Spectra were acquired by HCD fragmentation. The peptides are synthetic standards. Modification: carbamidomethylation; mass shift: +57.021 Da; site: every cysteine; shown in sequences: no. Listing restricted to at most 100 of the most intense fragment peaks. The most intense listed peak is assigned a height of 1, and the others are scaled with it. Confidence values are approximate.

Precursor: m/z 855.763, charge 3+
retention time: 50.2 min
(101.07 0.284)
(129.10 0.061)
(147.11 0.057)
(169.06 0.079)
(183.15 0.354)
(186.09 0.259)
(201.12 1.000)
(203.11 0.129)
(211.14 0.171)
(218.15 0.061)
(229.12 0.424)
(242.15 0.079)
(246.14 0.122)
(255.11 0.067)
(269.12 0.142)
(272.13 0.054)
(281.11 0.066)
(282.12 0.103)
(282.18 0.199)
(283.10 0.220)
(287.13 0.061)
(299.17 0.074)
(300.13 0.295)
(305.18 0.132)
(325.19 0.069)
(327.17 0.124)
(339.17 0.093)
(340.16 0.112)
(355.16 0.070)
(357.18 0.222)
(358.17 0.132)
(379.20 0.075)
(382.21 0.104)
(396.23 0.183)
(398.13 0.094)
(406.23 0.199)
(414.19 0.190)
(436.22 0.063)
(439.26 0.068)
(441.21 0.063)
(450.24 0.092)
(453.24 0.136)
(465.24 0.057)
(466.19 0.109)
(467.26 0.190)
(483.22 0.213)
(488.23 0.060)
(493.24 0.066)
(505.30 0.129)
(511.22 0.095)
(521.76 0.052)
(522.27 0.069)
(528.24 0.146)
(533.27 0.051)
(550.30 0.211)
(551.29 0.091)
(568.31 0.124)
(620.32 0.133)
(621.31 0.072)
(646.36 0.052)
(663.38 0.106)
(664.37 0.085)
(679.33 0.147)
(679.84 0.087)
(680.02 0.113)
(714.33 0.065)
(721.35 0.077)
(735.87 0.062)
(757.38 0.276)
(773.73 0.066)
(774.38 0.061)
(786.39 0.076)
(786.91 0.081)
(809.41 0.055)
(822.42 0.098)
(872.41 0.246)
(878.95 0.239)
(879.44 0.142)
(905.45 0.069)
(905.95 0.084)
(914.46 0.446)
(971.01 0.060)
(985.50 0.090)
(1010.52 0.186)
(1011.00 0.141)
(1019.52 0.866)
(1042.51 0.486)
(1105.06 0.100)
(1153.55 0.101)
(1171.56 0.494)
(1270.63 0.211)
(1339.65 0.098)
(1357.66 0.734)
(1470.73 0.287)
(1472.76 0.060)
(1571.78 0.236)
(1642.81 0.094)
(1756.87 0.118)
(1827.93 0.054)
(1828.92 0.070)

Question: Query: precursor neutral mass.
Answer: (m/z − 1.00728) × 3 = 2564.267 Da.

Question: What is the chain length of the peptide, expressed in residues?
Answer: 25 residues long.

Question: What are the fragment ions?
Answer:
y1 +K 147.11
y2 +A 218.15
y3 +S 305.18
y4 +T 406.23
y5 +V 505.30
y6 +D 620.32
y7 +H 757.38
y7^2 379.20
y8 +D 872.41
y9 +I 985.50
y10 +G 1042.51
y10^2 521.76
y11 +E 1171.56
y12 +V 1270.63
y13 +S 1357.66
y13^2 679.33
y14 +I 1470.73
y14^2 735.87
y15 +T 1571.78
y15^2 786.39
y16 +A 1642.81
y17 +N 1756.87
y17^2 878.95
y18 +A 1827.93
y18^2 914.46
y19^2 +I 971.01
y20^2 +P 1019.52
y22^2 +GN 1105.06
b2 +DL 229.12
b3 +Q 357.18
b4 +G 414.19
b5 +N 528.24
b8 +PIA 809.41
y1-H2O 129.10
y11-H2O 1153.55
y13-H2O 1339.65
y18-NH3^2 905.95
y20-H2O^2 1010.52
y20-NH3^2 1011.00
b3-H2O 339.17
b5-NH3 511.22
b7-NH3 721.35
b9-H2O 905.45
a2 201.12
PI-CO internal 183.15
QG internal 186.09
PI internal 211.14
LQ internal 242.15
GNP internal 269.12
PIA internal 282.18
NAT internal 287.13
LQG internal 299.17
QGN internal 300.13
NPI internal 325.19
ANAT internal 358.17
GNPI internal 382.21
PIANA internal 467.26
PIANAT internal 568.31
immonium Q 101.07

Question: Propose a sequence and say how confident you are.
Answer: DLQGNPIANATISVEGIDHDVTSAK, probability 0.99